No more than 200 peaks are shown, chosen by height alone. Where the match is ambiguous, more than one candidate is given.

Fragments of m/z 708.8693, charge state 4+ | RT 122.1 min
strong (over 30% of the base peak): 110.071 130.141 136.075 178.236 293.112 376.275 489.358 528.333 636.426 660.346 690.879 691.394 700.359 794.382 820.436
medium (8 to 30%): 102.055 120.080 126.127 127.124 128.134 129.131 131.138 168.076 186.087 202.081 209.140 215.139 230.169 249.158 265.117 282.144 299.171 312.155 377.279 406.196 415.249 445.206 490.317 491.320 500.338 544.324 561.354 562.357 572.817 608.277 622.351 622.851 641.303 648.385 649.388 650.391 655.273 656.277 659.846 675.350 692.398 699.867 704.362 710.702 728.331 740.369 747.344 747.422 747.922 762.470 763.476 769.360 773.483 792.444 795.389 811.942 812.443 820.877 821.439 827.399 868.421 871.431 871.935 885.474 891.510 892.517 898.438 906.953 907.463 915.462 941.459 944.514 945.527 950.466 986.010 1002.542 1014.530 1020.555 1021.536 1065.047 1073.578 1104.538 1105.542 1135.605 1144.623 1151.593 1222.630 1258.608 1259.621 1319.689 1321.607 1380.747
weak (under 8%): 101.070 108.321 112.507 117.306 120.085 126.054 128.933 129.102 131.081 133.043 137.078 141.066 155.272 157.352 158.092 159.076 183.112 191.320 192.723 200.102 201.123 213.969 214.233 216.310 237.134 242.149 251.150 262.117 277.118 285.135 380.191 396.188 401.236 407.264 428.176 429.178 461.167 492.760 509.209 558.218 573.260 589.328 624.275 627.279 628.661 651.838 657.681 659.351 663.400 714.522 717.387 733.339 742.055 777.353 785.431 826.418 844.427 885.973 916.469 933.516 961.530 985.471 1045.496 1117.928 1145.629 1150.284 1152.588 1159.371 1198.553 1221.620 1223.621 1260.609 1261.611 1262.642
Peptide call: QGLYELSASNFELHVAQGDHFIK(tmt) (prob. 0.99)
Molecular formula: C126[13C]4H195N32[15N]O38
Calculated mass: 2831.4445 Da
Share of listed intensity explained: 39%
Cleavages seen: 17 of 22
Protein: protein disulfide-isomerase (TXNDC5, A0ABI7XHH0)
Protein's organism: Felis catus
Precursor neutral mass: 2831.448 Da
Order not fixed by the main ion series: Q1-G2, Y4-L6, A16-Q17, G18-D19
Peak identities: a(1) at 101.070, imm. E at 102.055, imm. H at 110.071, imm. F at 120.080, reporter ion at 126.127, reporter ion at 127.124, reporter ion at 128.134, reporter ion at 129.131, reporter ion at 130.141, reporter ion at 131.138, imm. Y at 136.075, imm. Y+i at 137.078, a(2) at 158.092, b(2)-H2O at 168.076, b(2) at 186.087, tag ion at 230.169, b(3)-NH3 at 282.144, b(3) at 299.171, y(1) at 376.275, y(1)+i at 377.279, ELH internal at 380.191, LYE internal at 406.196, b(4)-NH3 at 445.206, y(2) at 489.358, y(8)²⁺ at 572.817, b(5)-H2O at 573.260, y(9)²⁺ at 622.351, y(9)²⁺+i at 622.851, y(14)³⁺ at 628.661, y(3) at 636.426, y(15)³⁺ at 657.681, y(10)²⁺ at 690.879, b(6) at 704.362, y(11)²⁺ at 747.422, y(11)²⁺+i at 747.922, y(4) at 773.483, y(12)²⁺ at 811.942, y(12)²⁺+i at 812.443, b(16)-H2O²⁺ at 871.431, b(16)-H2O²⁺+i at 871.935, y(13)²⁺ at 885.474, y(13)²⁺+i at 885.973, y(6) at 945.527, y(15)²⁺ at 986.010, y(16)²⁺ at 1021.536, b(10)-H2O at 1045.496, y(17)²⁺ at 1065.047, y(8) at 1144.623, y(8)+i at 1145.629, b(12)-H2O at 1321.607, y(10) at 1380.747

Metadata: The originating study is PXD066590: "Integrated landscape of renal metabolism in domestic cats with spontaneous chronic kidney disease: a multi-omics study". The sample material stems from Felis catus. Sample details: material: kidney medulla. Digestion was done with trypsin. Mass spectrometer: Orbitrap Fusion Lumos.